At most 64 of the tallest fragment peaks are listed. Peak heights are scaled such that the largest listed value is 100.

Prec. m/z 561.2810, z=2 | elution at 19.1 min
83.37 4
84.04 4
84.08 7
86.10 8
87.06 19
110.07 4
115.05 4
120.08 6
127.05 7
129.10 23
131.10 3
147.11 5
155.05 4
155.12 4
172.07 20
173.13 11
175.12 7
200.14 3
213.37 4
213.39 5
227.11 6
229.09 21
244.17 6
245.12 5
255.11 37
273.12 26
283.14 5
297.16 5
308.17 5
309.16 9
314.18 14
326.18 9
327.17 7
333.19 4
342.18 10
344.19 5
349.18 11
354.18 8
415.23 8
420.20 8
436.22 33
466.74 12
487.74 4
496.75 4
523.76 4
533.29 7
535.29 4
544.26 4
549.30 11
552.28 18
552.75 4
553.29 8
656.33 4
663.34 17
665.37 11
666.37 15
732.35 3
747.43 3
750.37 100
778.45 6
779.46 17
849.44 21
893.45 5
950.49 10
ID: GNTVSNLSSSR
Probability: 0.99
Runners-up: none close
PTMs: none
Molecular formula: C43H76N16O19
Mass error: +0.2 ppm
Matched intensity: 54%
Backbone bonds with an ion: 8 of 10
Observed mass: 1120.547 Da
Assignments: 175.12 [y1] | 349.18 [y3] | 436.22 [y4] | 549.30 [y5] | 663.34 [y6] | 750.37 [y7] | 849.44 [y8] | 950.49 [y9] | 172.07 [b2] | 273.12 [b3] | 466.74 [y9-H2O 2+] | 523.76 [y10-H2O 2+] | 155.05 [b2-NH3] | 255.11 [b3-H2O] | 354.18 [b4-H2O] | 245.12 [a3] | 552.28 [precursor-H2O 2+] | 86.10 [imm L/I] | 87.06 [imm N]

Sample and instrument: The sample derives from Maribacter sp. MAR_2009_72. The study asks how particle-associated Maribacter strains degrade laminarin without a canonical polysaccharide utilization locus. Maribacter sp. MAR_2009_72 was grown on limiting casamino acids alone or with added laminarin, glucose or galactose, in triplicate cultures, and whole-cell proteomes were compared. Digestion: trypsin. For these measurements the instrument was Q Exactive HF and fragmentation was done by HCD.